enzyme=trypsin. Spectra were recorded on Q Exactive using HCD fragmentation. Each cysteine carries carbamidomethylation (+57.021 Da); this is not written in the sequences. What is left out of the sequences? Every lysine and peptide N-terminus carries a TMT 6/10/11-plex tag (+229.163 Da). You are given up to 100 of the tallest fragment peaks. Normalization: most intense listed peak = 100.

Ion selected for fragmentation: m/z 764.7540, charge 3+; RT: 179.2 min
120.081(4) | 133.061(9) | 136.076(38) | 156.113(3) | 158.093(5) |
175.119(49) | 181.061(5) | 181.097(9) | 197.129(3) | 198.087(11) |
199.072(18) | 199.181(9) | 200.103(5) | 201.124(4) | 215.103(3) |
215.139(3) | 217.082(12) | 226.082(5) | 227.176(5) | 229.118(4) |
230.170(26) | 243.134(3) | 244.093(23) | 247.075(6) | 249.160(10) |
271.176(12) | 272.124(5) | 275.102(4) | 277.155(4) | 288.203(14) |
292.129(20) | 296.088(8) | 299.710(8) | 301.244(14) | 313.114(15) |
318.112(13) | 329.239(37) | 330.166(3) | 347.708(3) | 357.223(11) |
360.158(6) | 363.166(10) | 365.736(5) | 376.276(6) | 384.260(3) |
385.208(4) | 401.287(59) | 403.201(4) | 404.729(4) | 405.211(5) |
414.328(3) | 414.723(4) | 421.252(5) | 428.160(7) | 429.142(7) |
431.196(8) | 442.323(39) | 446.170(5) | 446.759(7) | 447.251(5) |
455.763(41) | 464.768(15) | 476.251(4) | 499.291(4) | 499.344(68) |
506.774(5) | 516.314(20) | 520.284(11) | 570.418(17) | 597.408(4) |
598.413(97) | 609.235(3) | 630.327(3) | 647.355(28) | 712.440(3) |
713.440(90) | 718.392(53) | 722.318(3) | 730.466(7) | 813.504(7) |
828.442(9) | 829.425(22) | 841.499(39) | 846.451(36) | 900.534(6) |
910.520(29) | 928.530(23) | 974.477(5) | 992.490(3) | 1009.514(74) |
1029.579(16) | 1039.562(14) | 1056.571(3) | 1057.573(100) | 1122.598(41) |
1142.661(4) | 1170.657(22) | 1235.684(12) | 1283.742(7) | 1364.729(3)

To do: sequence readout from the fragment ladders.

The precursor appears at m/z 764.7540 with charge 3+; its neutral mass is 2291.240 Da.

y ions read from the C-terminal end; the starting point is water plus a proton (19.018):
y1 175.119: +156.101 = R
y2 288.203: +113.084 = L/I
y3 401.287: +113.084 = L/I
y4 516.314: +115.027 = D
y5 647.355: +131.041 = M
y6 718.392: +71.037 = A
y7 846.451: +128.059 = Q
y8 1009.514: +163.063 = Y
y9 1122.598: +113.084 = L/I
y10 1235.684: +113.086 = L/I
y11 1364.729: +129.045 = E
From the last y ion to the intact peptide (MH+): 927.52 = a stretch that the mass alone does not identify

b ladder from the N-terminus, baseline proton = 1.007:
b1 329.239: +328.232 = V with the terminal +229.16
b2 442.323: +113.084 = L/I
b3 499.344: +57.021 = G
b4 598.413: +99.069 = V
b5 713.440: +115.027 = D
b6 841.499: +128.059 = Q
b7 928.530: +87.031 = S
b8 1057.573: +129.043 = E
b9 1170.657: +113.084 = L/I
b10 1283.742: +113.085 = L/I

The peptide that matches is VLGVDQSEILYQAMDIIR, with a calculated mass of 2291.240 Da. The ladders do not distinguish L from I.

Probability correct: 0.99
Peak identities: 1057.573 [b(8)], 598.413 [b(4)], 713.440 [b(5)], 1009.514 [y(8)], 499.344 [b(3)], 401.287 [y(3)], 718.392 [y(6)], 175.119 [y(1)], 1122.598 [y(9)], 442.323 [b(2)], 841.499 [b(6)], 136.076 [immonium Y], 329.239 [b(1)], 846.451 [y(7)], 910.520 [b(7)-H2O], 647.355 [y(5)], 230.170 [whole tag], 928.530 [b(7)], 244.093 [internal-DQ], 829.425 [y(7)-NH3], 1170.657 [b(9)], 516.314 [y(4)], 292.129 [internal-YQ], 199.072 [internal-SE-H2O], 570.418 [a(4)], 1029.579 [a(8)], 288.203 [y(2)], 1039.562 [b(8)-H2O], 301.244 [a(1)], 318.112 [internal-AMD], 271.176 [y(2)-NH3], 1235.684 [y(10)], 217.082 [internal-SE], 249.160 [internal-LY-CO], 363.166 [internal-YQA], 199.181 [internal-IL-CO], 828.442 [y(7)-H2O], 431.196 [internal-AMDI], 1283.742 [b(10)], 813.504 [a(6)], 247.075 [internal-MD], 900.534 [a(7)], 360.158 [internal-MDI], 227.176 [internal-IL], 405.211 [internal-LYQ], 446.170 [internal-QAMD], 200.103 [internal-QA], 158.093 [y(1)-NH3], 272.124 [internal-GVD], 385.208 [internal-LGVD], 499.291 [y(4)-NH3], 201.124 [internal-DI-CO], 414.723 [y(7)-H2O²⁺], 277.155 [internal-LY], 1142.661 [a(9)], 229.118 [internal-DI], 476.251 [internal-LYQA], 215.103 [internal-VD], 414.328 [a(2)], 243.134 [internal-EI], 330.166 [internal-SEI], 215.139 [internal-EI-CO], 992.490 [y(8)-NH3], 1364.729 [y(11)], 630.327 [y(5)-NH3], 384.260 [y(3)-NH3]